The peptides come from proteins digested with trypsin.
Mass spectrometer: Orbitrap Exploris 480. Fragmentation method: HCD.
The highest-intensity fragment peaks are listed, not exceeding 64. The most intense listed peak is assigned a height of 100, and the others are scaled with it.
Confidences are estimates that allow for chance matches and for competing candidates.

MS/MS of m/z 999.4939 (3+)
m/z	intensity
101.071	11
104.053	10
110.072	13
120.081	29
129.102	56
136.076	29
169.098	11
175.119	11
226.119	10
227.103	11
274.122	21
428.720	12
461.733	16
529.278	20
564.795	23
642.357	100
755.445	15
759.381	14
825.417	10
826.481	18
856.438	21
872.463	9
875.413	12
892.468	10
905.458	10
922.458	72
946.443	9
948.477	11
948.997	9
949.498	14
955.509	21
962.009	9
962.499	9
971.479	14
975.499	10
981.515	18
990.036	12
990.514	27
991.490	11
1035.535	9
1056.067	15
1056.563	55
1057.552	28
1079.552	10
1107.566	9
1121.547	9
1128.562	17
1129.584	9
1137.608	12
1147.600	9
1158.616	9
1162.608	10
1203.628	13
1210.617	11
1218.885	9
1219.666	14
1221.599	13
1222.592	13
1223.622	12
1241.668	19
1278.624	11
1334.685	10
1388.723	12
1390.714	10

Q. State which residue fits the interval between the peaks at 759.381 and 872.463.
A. The match is leucine or isoleucine (L/I): gap 113.082, residue mass 113.084.

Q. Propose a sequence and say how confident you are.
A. PQTRFELGQALFDCGNYTEAIPELQR
Match probability: 99%

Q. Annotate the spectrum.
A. y1 at 175.119, y5 at 642.357, y6 at 755.445, y7 at 826.481, y8 at 955.509, y9 at 1056.563, y12 at 1390.714, b2 at 226.119, b6 at 759.381, b7 at 872.463, b9 at 1057.552, b9²⁺ at 529.278, b10²⁺ at 564.795, b11 at 1241.668, b12 at 1388.723, int(PE) at 227.103, Imm-Q at 101.071, Imm-F at 120.081, Imm-Y at 136.076

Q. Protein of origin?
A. Tetratricopeptide repeat protein (Amuc_1443, B2UKZ2), residues 342 to 367.